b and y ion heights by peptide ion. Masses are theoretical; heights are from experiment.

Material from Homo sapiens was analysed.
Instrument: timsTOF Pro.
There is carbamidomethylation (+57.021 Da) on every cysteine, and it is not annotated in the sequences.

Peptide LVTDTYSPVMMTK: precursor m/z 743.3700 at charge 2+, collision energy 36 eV
248.160,64 y2; 314.207,37 b3; 429.234,66 b4; 510.241,42 y4; 706.363,100 y6
793.395,61 y7; 956.458,49 y8; 1057.506,53 y9; 1172.533,26 y10; 1273.580,11 y11

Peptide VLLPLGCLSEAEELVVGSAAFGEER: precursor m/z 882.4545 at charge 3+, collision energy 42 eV
423.297,100 b4; 490.226,33 y4; 536.381,34 b5; 708.331,47 y6; 779.368,43 y7
866.400,39 y8; 866.517,46 b8; 923.422,87 y9; 1022.490,62 y10; 1082.591,45 b10
1121.559,19 y11; 1153.629,54 b11; 1160.560,55 y22 2+; 1234.643,39 y12; 1282.671,39 b12
1524.798,53 b14

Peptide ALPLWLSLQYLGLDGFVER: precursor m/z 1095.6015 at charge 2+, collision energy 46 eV
282.181,26 b3; 395.265,30 b4; 581.345,73 b5; 607.320,54 y5; 694.429,100 b6
722.347,61 y6; 781.461,66 b7; 835.431,61 y7; 892.452,26 y8; 894.545,49 b8
1005.536,43 y9; 1168.600,33 y10; 1296.658,51 y11; 1298.751,25 b11; 1409.742,43 y12
1496.774,47 y13

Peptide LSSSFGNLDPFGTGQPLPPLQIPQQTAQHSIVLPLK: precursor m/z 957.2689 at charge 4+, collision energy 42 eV
357.250,45 y3; 470.334,46 y4; 522.256,44 b5; 569.402,12 y5; 780.449,58 y14 2+
806.404,20 b8; 901.020,46 y16 2+; 906.577,40 y8; 921.431,48 b9; 1006.089,27 y18 2+
1054.615,38 y19 2+; 1111.157,100 y20 2+; 1159.683,39 y21 2+; 1165.552,52 b11; 1206.720,44 y11
1252.223,42 y23 2+; 1323.622,53 b13; 1508.702,21 b15

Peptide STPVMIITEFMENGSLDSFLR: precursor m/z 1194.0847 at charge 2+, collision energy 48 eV
385.208,69 b4; 516.249,14 b5; 522.303,62 y4; 629.333,45 b6; 637.330,58 y5
742.417,100 b7; 843.464,36 b8; 972.507,25 b9; 1119.575,31 b10; 1137.553,53 y10
1268.594,40 y11; 1544.705,58 y13; 1645.753,46 y14

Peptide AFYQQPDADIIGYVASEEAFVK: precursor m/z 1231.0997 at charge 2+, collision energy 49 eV
464.287,53 y4; 510.235,46 b4; 593.329,30 y5; 638.293,100 b5; 722.372,79 y6
809.404,41 y7; 880.441,15 y8; 921.410,56 b8; 979.509,46 y9; 1036.437,50 b9
1142.573,31 y10; 1199.594,17 y11; 1262.605,25 b11; 1312.678,41 y12; 1540.789,6 y14

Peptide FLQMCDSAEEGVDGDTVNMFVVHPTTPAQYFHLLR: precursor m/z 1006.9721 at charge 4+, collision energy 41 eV
261.160,81 b2; 389.218,51 b3; 520.259,68 b4; 680.289,38 b5; 685.414,42 y5
722.391,65 y12 2+; 795.316,77 b6; 840.454,70 y14 2+; 882.348,91 b7; 889.989,100 y15 2+
953.386,73 b8; 963.523,88 y16 2+; 976.536,46 y7; 1029.043,98 y17 2+; 1082.428,46 b9
1086.065,79 y18 2+; 1135.599,75 y19 2+; 1144.626,83 y9; 1186.123,61 y20 2+; 1243.636,67 y21 2+
1268.492,38 b11; 1272.147,36 y22 2+; 1329.660,41 y23 2+; 1367.561,52 b12; 1443.774,52 y12
1525.172,57 b28 2+; 1536.748,59 y27 2+

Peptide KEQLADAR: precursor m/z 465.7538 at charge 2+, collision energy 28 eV
246.156,49 y2; 361.183,43 y3; 432.220,66 y4; 499.287,38 b4; 545.304,69 y5
570.325,39 b5; 673.363,69 y6; 685.352,65 b6; 802.405,100 y7

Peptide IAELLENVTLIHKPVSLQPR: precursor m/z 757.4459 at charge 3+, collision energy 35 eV
427.255,82 b4; 462.785,57 y8 2+; 540.339,51 b5; 600.346,39 y5; 644.398,56 y11 2+
669.382,32 b6; 694.922,48 y12 2+; 744.456,49 y13 2+; 796.468,53 y7; 801.478,69 y14 2+
865.999,100 y15 2+; 922.541,64 y16 2+; 924.562,26 y8; 979.083,65 y17 2+; 1043.605,42 y18 2+
1048.609,59 b19 2+; 1079.123,45 y19 2+

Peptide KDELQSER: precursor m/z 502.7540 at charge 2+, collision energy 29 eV
391.194,100 y3; 486.256,56 b4; 632.336,54 y5; 761.379,26 y6; 876.406,93 y7